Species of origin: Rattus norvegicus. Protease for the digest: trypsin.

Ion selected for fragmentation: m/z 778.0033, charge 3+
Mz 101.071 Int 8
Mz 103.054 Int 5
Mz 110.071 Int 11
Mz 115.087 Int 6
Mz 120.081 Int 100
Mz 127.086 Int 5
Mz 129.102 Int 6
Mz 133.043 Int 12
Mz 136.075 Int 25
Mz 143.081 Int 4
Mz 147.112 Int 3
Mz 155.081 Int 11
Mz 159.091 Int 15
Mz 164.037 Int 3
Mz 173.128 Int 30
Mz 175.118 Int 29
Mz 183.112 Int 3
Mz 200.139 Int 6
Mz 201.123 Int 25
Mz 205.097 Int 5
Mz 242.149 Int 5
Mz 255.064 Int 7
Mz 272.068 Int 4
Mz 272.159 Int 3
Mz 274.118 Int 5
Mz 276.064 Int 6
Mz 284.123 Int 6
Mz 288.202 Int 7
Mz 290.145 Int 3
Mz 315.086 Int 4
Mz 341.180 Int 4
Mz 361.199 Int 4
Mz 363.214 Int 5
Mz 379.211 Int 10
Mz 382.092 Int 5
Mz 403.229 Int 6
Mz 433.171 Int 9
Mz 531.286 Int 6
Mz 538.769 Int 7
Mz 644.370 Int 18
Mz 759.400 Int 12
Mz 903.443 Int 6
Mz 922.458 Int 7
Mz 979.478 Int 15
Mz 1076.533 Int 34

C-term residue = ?
That is arginine (R).

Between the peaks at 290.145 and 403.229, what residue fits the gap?
Here the gap is 113.084, a match for leucine or isoleucine (L/I) with its residue mass of 113.084.

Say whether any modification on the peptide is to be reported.
Yes, as follows: carbamidomethylation on C7 and carbamidomethylation on C9.

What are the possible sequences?
#1 SLASWEC(+57.02)DC(+57.02)FPGYDLQLDR (0.99)

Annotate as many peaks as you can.
175.118: y1 +R; 290.145: y2 +D; 403.229: y3 +L; 531.286: y4 +Q; 644.370: y5 +L; 759.400: y6 +D; 922.458: y7 +Y; 979.478: y8 +G; 1076.533: y9 +P; 538.769: y9^2; 201.123: b2 +SL; 272.159: b3 +A; 183.112: b2-H2O; 341.180: b4-H2O; 173.128: a2; 127.086: internal PG-CO; 155.081: internal PG; 242.149: internal LQ; 274.118: internal SW; 276.064: internal C(+57.02)D; 433.171: internal PGYD; 101.071: imm. Q; 120.081: imm. F; 133.043: imm. C(cam); 136.075: imm. Y; 159.091: imm. W

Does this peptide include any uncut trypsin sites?
The peptide contains none.